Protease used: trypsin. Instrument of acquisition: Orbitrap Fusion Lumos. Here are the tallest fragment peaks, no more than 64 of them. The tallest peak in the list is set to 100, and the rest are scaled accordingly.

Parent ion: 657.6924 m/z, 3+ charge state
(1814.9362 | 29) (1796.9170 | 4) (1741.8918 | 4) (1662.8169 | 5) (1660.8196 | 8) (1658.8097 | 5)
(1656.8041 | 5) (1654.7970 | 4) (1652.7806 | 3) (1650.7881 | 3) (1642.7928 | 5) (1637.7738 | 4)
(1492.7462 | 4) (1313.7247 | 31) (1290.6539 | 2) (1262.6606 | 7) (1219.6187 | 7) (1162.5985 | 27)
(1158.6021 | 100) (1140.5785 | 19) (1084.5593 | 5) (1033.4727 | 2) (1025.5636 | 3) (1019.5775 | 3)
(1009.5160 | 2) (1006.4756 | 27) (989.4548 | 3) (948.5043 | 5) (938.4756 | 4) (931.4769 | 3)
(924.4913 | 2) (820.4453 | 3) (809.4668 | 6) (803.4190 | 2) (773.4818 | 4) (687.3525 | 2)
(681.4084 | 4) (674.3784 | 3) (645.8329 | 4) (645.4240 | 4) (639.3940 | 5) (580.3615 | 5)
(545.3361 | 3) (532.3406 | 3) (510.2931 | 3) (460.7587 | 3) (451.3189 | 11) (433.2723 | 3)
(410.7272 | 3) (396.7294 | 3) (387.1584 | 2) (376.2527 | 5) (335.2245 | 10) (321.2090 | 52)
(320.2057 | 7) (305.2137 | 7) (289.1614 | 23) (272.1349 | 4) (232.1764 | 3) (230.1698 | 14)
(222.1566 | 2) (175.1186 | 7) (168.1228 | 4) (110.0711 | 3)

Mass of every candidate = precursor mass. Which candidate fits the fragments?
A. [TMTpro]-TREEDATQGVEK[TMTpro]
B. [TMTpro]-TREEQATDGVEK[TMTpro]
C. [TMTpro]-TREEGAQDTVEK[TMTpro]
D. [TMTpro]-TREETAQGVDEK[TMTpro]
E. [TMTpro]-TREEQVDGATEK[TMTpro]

Choice E ([TMTpro]-TREEQVDGATEK[TMTpro]). Counting the matched b and y ions gives 4 for A, 5 for B, 5 for C, 4 for D and 12 for E.

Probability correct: 0.99
Ions assigned: 305.2137 (whole tag) | 410.7272 (b4++) | 451.3189 (y1) | 545.3361 (b2-NH3) | 580.3615 (y2) | 645.8329 (b9++) | 674.3784 (b3-NH3) | 681.4084 (y3) | 687.3525 (b10-H2O++) | 803.4190 (b4-NH3) | 809.4668 (y5) | 820.4453 (b4) | 924.4913 (y6) | 931.4769 (b5-NH3) | 948.5043 (b5) | 1162.5985 (b7) | 1219.6187 (b8) | 1262.6606 (y9-H2O) | 1290.6539 (b9)